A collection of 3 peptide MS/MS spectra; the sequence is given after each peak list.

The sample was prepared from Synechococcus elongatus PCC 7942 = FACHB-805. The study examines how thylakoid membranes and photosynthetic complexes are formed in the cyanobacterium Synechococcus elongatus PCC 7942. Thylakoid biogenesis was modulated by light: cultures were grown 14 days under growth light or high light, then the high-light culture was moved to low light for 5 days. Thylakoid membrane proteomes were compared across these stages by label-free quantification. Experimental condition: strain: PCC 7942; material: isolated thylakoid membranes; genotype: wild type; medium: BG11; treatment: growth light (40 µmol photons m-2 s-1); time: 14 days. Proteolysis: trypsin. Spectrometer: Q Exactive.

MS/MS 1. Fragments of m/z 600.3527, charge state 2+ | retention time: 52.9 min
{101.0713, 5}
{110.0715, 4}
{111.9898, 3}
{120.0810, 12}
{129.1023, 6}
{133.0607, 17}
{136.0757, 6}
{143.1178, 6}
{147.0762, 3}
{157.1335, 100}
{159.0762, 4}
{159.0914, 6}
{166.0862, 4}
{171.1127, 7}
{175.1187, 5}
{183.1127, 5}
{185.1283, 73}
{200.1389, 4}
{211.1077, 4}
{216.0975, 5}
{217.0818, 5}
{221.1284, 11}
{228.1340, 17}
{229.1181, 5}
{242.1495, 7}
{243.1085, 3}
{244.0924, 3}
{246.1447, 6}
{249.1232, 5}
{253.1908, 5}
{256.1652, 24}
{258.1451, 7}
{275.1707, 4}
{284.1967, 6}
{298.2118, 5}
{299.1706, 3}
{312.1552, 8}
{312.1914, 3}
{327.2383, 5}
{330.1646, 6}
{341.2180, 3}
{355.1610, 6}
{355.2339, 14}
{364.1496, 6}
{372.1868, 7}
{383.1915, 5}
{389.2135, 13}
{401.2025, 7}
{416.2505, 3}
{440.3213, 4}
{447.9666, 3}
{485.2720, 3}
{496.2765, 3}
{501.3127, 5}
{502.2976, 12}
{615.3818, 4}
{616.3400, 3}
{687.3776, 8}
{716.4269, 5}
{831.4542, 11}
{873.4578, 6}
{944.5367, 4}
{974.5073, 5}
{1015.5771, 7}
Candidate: AIAIDTILNQK
Match probability: 0.99
Explained intensity: 61%; Cleavages seen: 8 of 10; Residues whose order the peaks leave open: A1-I2, Q10-K11
Fragment matches:
mz,ion
101.0713,Q immonium
129.1023,y1-H2O+
157.1335,a2+
185.1283,b2+
200.1389,internal LN-CO
217.0818,internal DT
228.1340,internal LN
229.1181,internal ID
243.1085,internal NQ
256.1652,b3+
258.1451,y2-NH3+
275.1707,y2+
298.2118,internal IAI
312.1552,internal IDT-H2O
330.1646,internal IDT
341.2180,internal ILN
372.1868,y3-NH3+
389.2135,y3+
401.2025,internal AIDT
485.2720,y4-NH3+
502.2976,y4+
615.3818,y5+
716.4269,y6+
831.4542,y7+
944.5367,y8+
1015.5771,y9+

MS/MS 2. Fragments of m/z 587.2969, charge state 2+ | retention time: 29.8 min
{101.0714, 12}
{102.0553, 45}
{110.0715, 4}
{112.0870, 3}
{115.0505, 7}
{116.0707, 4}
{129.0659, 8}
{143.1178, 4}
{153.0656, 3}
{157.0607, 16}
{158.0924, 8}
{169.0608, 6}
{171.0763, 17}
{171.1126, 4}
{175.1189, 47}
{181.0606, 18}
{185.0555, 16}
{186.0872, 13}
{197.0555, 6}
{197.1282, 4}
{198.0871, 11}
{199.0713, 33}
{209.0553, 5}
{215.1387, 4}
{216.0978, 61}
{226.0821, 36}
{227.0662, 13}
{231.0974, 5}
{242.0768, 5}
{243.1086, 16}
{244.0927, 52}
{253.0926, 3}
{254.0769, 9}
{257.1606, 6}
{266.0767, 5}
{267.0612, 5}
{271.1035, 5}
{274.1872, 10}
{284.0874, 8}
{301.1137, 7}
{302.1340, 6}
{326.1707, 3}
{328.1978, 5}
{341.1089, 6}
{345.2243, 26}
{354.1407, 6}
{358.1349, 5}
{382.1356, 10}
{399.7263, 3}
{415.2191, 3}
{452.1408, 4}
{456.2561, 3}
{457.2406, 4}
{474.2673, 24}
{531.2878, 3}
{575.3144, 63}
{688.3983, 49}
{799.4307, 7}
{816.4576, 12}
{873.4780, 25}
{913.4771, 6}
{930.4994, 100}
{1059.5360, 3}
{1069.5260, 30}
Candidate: NEGGQLTEAVR
Match probability: 0.99
Explained intensity: 75%; Cleavages seen: 10 of 10; Residues whose order the peaks leave open: none
Fragment matches:
mz,ion
101.0714,Q immonium
102.0553,E immonium
112.0870,R-NH3 immonium
115.0505,internal GG
143.1178,internal AV-CO
158.0924,y1-NH3+
171.1126,internal AV
175.1189,y1+
186.0872,internal GQ
197.1282,internal LT-H2O
215.1387,internal LT
216.0978,a2+
226.0821,b2-H2O+
227.0662,b2-NH3+
231.0974,internal TE
243.1086,internal GGQ
244.0927,b2+
257.1606,y2-NH3+
274.1872,y2+
284.0874,b3-NH3+
301.1137,b3+
302.1340,internal TEA
328.1978,y3-NH3+
341.1089,b4-NH3+
345.2243,y3+
358.1349,b4+
399.7263,y7-H2O++
415.2191,internal LTEA
456.2561,y4-H2O+
457.2406,y4-NH3+
474.2673,y4+
575.3144,y5+
688.3983,y6+
799.4307,y7-NH3+
816.4576,y7+
873.4780,y8+
913.4771,y9-NH3+
930.4994,y9+
1059.5360,y10+

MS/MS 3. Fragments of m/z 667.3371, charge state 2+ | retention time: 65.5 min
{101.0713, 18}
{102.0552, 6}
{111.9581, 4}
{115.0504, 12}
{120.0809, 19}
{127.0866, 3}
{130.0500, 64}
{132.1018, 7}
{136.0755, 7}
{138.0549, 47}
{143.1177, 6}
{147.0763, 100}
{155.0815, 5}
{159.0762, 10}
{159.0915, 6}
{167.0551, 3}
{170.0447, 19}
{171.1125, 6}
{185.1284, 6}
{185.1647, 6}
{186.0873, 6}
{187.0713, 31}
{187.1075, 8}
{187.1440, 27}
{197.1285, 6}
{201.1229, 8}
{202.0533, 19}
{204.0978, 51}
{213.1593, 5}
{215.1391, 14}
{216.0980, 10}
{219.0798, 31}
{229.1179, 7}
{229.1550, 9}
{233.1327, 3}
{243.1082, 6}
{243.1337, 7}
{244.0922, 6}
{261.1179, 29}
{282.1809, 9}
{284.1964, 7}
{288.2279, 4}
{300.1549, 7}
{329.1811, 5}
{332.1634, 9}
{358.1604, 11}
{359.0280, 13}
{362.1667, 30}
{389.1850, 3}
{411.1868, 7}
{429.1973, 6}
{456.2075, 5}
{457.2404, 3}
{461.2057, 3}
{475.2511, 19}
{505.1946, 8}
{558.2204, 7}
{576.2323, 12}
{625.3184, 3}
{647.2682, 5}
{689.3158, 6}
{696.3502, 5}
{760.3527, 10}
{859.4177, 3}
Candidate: AM[+15.9949]LEDIAVLTGGQ
Match probability: 0.99
Explained intensity: 76%; Cleavages seen: 11 of 12; Residues whose order the peaks leave open: A1-M2
Fragment matches:
mz,ion
101.0713,Q immonium
102.0552,E immonium
115.0504,internal GG
130.0500,y1-NH3+
143.1177,internal AV-CO
147.0763,y1+
155.0815,b2-CH4SO+
159.0762,internal TG
171.1125,internal AV
185.1284,internal IA
185.1647,internal VL-CO
186.0873,y2-H2O+
187.0713,y2-NH3+
187.1440,internal LT-CO
197.1285,internal LT-H2O
201.1229,internal DI-CO
204.0978,y2+
213.1593,internal VL
215.1391,internal LT
216.0980,internal TGG
219.0798,b2+
229.1179,internal DI
243.1082,y3-H2O+
243.1337,internal LE
244.0922,y3-NH3+
261.1179,y3+
284.1964,internal IAV
300.1549,internal DIA
329.1811,internal LTGG
332.1634,b3+
358.1604,internal LED
362.1667,y4+
429.1973,internal EDIA
457.2404,y5-H2O+
461.2057,b4+
475.2511,y5+
505.1946,internal M[+15.9949]LED
558.2204,b5-H2O+
576.2323,b5+
625.3184,b6-CH4SO+
689.3158,b6+
696.3502,b7-CH4SO+
760.3527,b7+
859.4177,b8+